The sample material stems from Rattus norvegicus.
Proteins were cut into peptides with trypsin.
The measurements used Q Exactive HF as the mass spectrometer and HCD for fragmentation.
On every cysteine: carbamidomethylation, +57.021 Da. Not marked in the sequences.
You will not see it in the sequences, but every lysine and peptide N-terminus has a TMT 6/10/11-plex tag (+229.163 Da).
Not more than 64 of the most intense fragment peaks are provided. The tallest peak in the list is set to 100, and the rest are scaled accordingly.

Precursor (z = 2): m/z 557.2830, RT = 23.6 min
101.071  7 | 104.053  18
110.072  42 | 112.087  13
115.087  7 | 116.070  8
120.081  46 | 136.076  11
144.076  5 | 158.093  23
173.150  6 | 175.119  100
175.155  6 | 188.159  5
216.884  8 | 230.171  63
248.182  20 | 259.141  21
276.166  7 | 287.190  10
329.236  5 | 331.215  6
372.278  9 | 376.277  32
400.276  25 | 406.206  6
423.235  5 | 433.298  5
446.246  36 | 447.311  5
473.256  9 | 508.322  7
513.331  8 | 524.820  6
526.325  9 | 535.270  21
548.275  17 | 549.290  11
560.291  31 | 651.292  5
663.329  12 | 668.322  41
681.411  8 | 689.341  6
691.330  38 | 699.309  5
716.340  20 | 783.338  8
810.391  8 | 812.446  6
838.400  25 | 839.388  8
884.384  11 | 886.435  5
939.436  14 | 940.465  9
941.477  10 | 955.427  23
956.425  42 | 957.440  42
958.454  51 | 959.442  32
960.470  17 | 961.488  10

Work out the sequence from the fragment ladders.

The precursor ion (m/z 557.2830, charge 2+) has a neutral mass of 1112.551 Da.

y ladder, read from the C-terminal end, beginning with water plus a proton (19.018):
y1 175.119: +156.101 = R
y2 276.166: +101.047 = T
y3 423.235: +147.069 = F
y5 668.322: +245.087 = possibly M + N (order not shown)
y6 783.338: +115.016 = D
Subtracting the last y ion from MH+: 330.22 = T with the terminal +229.16

From the N-terminus, the b series, with one proton (1.007) as its origin:
b1 331.215: +330.208 = T with the terminal +229.16
b2 446.246: +115.031 = D
b3 560.291: +114.045 = N
b4 691.330: +131.039 = M
b5 838.400: +147.070 = F
b6 939.436: +101.036 = T
Difference between MH+ less water and the last b ion: 156.11 = R

Result: TDNMFTR, 1112.549 Da (calculated).

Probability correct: 99%
Interpreted peaks:
175.119 → y1
276.166 → y2
423.235 → y3
668.322 → y5
783.338 → y6
331.215 → b1
446.246 → b2
560.291 → b3
691.330 → b4
838.400 → b5
939.436 → b6
158.093 → y1-NH3
259.141 → y2-NH3
406.206 → y3-NH3
651.292 → y5-NH3
548.275 → precursor-H2O^2+
104.053 → imm(M)
112.087 → imm(R-NH3)
120.081 → imm(F)
230.171 → intact tag